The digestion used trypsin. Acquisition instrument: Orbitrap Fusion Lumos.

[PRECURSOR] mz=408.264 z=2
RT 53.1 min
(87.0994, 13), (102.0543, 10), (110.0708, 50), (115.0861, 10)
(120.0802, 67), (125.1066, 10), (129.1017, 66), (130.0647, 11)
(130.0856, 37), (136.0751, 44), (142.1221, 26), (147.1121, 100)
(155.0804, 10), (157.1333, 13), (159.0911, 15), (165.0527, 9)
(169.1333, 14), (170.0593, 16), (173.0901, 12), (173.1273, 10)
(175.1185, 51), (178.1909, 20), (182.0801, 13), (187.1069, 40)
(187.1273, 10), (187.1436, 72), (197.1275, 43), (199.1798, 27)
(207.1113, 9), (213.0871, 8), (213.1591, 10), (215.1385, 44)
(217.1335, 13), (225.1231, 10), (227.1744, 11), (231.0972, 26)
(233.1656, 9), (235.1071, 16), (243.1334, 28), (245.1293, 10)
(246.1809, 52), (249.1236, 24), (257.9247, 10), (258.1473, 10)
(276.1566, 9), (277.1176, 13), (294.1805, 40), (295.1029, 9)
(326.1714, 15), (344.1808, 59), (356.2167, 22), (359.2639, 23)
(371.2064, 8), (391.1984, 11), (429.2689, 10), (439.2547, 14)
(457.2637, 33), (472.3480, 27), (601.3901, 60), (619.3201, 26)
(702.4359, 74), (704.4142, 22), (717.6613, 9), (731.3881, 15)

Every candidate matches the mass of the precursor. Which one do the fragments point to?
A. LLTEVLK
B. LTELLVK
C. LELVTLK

B

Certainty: near certain
Fragment ions: 147.11: y(1), 702.44: y(6), 187.14: a(2), 129.10: y(1)-18, 601.39: y(5), 344.18: b(3), 246.18: y(2), 215.14: b(2), 197.13: b(2)-18, 130.09: y(1)-17, 457.26: b(4), 243.13: internal EL, 199.18: internal LL-28, 472.35: y(4), 231.10: internal TE, 359.26: y(3), 356.22: internal ELL, 326.17: b(3)-18, 439.25: b(4)-18, 227.17: internal LL, 102.05: immonium E, 213.16: internal LV, 225.12: internal EL-18, 429.27: a(4), 213.09: internal TE-18